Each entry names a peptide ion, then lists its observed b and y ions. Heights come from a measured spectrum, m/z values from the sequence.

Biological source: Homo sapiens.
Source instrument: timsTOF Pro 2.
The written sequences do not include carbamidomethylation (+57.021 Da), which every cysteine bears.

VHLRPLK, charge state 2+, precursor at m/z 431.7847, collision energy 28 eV
350.219 26 b3
357.250 19 y3
506.320 9 b4
513.351 70 y4
626.435 100 y5
716.457 30 b6
763.494 66 y6

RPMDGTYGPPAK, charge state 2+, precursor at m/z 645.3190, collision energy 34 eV
315.203 76 y3
412.255 100 y4
469.277 57 y5
500.229 72 b4
658.298 93 b6
821.361 72 b7
878.383 89 b8
905.436 59 y9
1143.525 40 b11

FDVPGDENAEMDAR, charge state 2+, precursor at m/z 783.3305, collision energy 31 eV
246.156 85 y2
263.103 84 b2
361.183 77 y3
362.171 83 b3
459.224 95 b4
621.266 66 y5
692.303 73 y6
760.315 67 b7
806.346 92 y7
874.358 87 b8
935.389 71 y8
1050.416 43 y9
1074.438 75 b10
1107.437 100 y10
1204.490 61 y11
1205.478 98 b11
1303.558 64 y12

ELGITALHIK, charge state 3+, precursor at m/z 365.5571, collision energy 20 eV
300.155 30 b3
341.716 41 y6++
397.256 40 y3
398.258 36 y7++
413.239 30 b4
426.769 100 y8++
510.340 33 y4
581.377 50 y5
585.324 20 b6
682.425 53 y6
795.509 27 y7
852.530 55 y8

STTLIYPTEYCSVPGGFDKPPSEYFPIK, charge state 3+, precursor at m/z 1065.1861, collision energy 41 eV
403.219 100 b4
516.303 88 b5
679.366 52 b6
839.927 60 y15++
980.509 59 y8
1077.562 4 y9
1107.525 81 b20++
1258.096 50 y22++
1339.628 42 y23++
1467.681 61 b26++

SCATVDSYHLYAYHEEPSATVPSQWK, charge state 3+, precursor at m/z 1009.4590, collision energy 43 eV
420.155 27 b4
461.251 39 y3
634.250 42 b6
645.336 41 y5
721.282 36 b7
865.413 43 y15++
946.944 50 y16++
963.902 39 b16++
1003.486 100 y17++
1055.944 49 b18++
1100.573 41 y10
1191.521 55 b21++
1197.063 35 y20++
1297.552 22 b11
1347.593 27 b24++

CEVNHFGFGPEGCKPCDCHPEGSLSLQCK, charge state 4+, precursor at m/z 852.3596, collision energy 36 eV
389.149 68 b3
559.779 100 y10++
573.245 80 b10++
640.251 31 b5
708.324 22 y12++
746.293 28 b13++
787.319 59 b6
835.434 70 y7
844.341 17 b7
894.379 82 y15++
991.409 41 b8
996.395 76 b17++
1021.498 66 y9
1048.431 43 b9
1118.551 40 y10
1331.547 70 b12